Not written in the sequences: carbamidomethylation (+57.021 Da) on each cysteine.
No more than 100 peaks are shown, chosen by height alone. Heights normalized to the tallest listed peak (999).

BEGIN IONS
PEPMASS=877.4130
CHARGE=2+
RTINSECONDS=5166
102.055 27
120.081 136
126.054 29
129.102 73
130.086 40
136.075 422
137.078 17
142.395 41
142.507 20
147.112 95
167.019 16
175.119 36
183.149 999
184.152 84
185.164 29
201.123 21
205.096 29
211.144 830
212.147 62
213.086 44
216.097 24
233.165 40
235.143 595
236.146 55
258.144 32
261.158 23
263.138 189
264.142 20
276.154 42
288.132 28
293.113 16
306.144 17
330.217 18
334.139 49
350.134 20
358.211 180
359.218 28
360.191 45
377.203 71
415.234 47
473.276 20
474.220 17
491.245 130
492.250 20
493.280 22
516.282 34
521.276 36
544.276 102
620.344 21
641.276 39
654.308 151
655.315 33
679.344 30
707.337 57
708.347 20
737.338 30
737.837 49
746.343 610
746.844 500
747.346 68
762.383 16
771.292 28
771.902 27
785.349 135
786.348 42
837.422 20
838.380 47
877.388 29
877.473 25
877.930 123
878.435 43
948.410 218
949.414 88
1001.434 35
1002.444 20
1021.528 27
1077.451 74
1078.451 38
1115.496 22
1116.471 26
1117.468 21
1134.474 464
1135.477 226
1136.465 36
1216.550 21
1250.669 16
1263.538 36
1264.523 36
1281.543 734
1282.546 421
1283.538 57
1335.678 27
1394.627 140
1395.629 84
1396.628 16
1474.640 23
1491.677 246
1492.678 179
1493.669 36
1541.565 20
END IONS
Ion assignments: 147.112 [y1 +K]; 276.154 [y2 +E]; 377.203 [y3 +T]; 491.245 [y4 +N]; 654.308 [y5 +Y]; 785.349 [y6 +M]; 948.410 [y7 +Y]; 1077.451 [y8 +E]; 1134.474 [y9 +G]; 1281.543 [y10 +F]; 641.276 [y10^2]; 1394.627 [y11 +L]; 1491.677 [y12 +P]; 746.343 [y12^2]; 263.138 [b2 +YV]; 360.191 [b3 +P]; 473.276 [b4 +L]; 620.344 [b5 +F]; 129.102 [y1-H2O]; 130.086 [y1-NH3]; 258.144 [y2-H2O]; 474.220 [y4-NH3]; 1116.471 [y9-H2O]; 1263.538 [y10-H2O]; 1264.523 [y10-NH3]; 1474.640 [y12-NH3]; 737.338 [y12-H2O^2]; 737.837 [y12-NH3^2]; 235.143 [a2]; 183.149 [internal-PL-CO]; 205.096 [internal-FG]; 211.144 [internal-PL]; 216.097 [internal-NT]; 233.165 [internal-LF-CO]; 261.158 [internal-LF]; 293.113 [internal-EY]; 334.139 [internal-FGE]; 350.134 [internal-GEY]; 358.211 [internal-PLF]; 415.234 [internal-PLFG]; 544.276 [internal-PLFGE]; 707.337 [internal-PLFGEY]; 102.055 [E immonium]; 120.081 [F immonium]; 136.075 [Y immonium]; 137.078 [Y immonium M+1]; 184.152 [internal-PL-CO M+1]; 212.147 [internal-PL M+1]; 236.146 [a2 M+1]; 264.142 [b2 M+1]; 359.218 [internal-PLF M+1]; 492.250 [y4 M+1]; 655.315 [y5 M+1]; 746.844 [y12^2 M+1]; 747.346 [y12^2 M+2]; 786.348 [y6 M+1]; 949.414 [y7 M+1]; 1078.451 [y8 M+1]; 1117.468 [y9-H2O M+1]; 1135.477 [y9 M+1]; 1282.546 [y10 M+1]; 1283.538 [y10 M+2]; 1395.629 [y11 M+1]; 1396.628 [y11 M+2]; 1492.678 [y12 M+1]; 1493.669 [y12 M+2]
ID: YVPLFGEYMYNTEK [0.99]
Mods: none | Monoisotopic mass: 1752.8069 Da | Precursor error: +2.6 ppm | Bond coverage: 12 of 13 | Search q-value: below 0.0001 | Precursor neutral mass: 1752.811 Da

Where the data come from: The sample analysed here came from Marchantia polymorpha. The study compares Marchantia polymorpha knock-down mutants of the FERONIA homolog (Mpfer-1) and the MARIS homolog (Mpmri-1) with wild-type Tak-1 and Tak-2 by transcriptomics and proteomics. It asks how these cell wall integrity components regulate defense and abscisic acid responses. Conditions of this sample: run type: fraction series; material: thallus with rhizoids; pooled conditions: Tak-1, Tak-2, Mpfer-1, Mpmri-1; extract: strong cation exchange fractionation; fraction: SCX fraction 8. Digestion protease: trypsin. Measured on Q Exactive Plus (HCD).